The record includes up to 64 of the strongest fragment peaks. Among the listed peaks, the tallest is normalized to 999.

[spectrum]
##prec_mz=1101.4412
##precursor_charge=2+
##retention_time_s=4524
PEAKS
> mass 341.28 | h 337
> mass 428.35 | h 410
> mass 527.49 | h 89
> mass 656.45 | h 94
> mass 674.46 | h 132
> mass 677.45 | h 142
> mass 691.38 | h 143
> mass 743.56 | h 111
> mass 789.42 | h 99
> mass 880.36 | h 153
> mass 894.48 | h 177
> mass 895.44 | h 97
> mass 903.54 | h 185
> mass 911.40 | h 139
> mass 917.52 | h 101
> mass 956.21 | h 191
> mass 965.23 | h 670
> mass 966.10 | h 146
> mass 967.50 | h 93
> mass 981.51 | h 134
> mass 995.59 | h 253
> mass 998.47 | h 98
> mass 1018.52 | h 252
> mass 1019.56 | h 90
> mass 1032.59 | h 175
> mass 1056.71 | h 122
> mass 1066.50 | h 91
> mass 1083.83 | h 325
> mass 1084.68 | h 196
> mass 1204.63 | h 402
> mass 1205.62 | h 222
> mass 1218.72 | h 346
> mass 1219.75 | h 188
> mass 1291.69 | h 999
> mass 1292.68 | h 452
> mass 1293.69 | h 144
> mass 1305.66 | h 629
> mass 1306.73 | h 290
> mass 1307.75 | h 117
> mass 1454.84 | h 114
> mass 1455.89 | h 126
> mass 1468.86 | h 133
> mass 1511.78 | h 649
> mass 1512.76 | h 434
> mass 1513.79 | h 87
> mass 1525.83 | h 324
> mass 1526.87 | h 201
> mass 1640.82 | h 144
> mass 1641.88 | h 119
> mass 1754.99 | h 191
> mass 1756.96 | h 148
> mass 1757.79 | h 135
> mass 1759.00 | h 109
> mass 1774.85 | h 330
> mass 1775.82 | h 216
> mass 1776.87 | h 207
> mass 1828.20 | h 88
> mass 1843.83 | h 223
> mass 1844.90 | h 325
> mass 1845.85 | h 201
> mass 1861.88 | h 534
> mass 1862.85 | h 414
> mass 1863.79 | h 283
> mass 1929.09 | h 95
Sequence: C(cam)IC(cam)NE(me)GYSGEDC(cam)SEVSPPK - 80%
Measured neutral mass: 2200.868 Da
Marked peaks:
  1291.69 y12
  965.23 y17^2
  1511.78 y14
  1861.88 b16
  1292.68 y12 M+1
  1512.76 y14 M+1
  1862.85 b16 M+1
  428.35 y4
  1204.63 y11
  341.28 y3
  1774.85 b15
  1018.52 y9
  1843.83 b16-18
  1205.62 y11 M+1
  1775.82 b15 M+1
  903.54 y8
  894.48 b7-17
  691.38 b5
  911.40 b7
  981.51 b8-17
  674.46 b5-17
  1455.89 y13 M+1
  1454.84 y13
  743.56 y7
  998.47 b8
  895.44 b7-17 M+1
  656.45 y6
  1019.56 y9 M+1
  527.49 y5

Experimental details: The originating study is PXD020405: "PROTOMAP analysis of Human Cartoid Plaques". Taxon: Homo sapiens. Sample details: material: carotid atherosclerotic plaque tissue; clinical group: carotid atherosclerosis; method: SDS-PAGE in-gel tryptic digest, label-free LC-MS/MS; fraction: gel band 1. Proteins were cut into peptides with trypsin. Ions fragmented via CID. Fragment masses are of low resolution, good to about 0.5 m/z.